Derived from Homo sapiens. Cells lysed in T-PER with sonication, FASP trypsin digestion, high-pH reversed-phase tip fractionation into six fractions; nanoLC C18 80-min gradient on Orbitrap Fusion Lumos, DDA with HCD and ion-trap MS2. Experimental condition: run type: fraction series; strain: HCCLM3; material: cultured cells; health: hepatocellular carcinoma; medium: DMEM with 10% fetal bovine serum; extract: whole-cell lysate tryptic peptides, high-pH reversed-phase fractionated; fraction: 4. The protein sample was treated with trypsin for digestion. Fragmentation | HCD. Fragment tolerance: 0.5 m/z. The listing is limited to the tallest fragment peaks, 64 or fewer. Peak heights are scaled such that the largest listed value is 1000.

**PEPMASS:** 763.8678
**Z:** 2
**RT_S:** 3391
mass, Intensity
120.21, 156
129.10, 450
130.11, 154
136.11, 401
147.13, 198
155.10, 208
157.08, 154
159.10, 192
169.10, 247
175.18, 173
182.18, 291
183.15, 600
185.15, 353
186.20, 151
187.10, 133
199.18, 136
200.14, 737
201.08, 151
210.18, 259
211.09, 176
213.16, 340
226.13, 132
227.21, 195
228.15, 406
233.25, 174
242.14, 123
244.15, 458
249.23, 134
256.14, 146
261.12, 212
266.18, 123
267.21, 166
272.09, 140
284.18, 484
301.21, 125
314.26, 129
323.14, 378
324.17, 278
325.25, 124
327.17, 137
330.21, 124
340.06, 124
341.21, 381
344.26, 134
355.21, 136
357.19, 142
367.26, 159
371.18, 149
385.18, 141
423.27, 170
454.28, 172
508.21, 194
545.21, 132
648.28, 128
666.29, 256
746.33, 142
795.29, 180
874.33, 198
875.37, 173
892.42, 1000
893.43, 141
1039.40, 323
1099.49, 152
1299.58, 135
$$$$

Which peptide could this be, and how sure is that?
QVLFFPEGTC(+57.02)SNK
Estimated confidence: secure, 99%

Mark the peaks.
{"y8": 892.42, "a2": 200.14, "y2-NH3": 244.15, "y1-H2O": 129.10, "b2": 228.15, "b3": 341.21, "b3-H2O": 323.14, "y9": 1039.40, "b2-H2O": 210.18, "y6": 666.29, "y2": 261.12, "y1": 147.13, "y8-H2O": 874.33, "y4": 508.21, "y7": 795.29, "imm(F)": 120.21, "y8 iso1": 893.43, "y11": 1299.58, "y6-H2O": 648.28, "y3-H2O": 330.21}

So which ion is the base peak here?
m/z 892.42: y8, the last 8 residues (PEGTCSNK), charge 1+.

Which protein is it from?
Lysophospholipid acyltransferase LPCAT4 (LPCAT4, Q643R3), residues 197 to 209.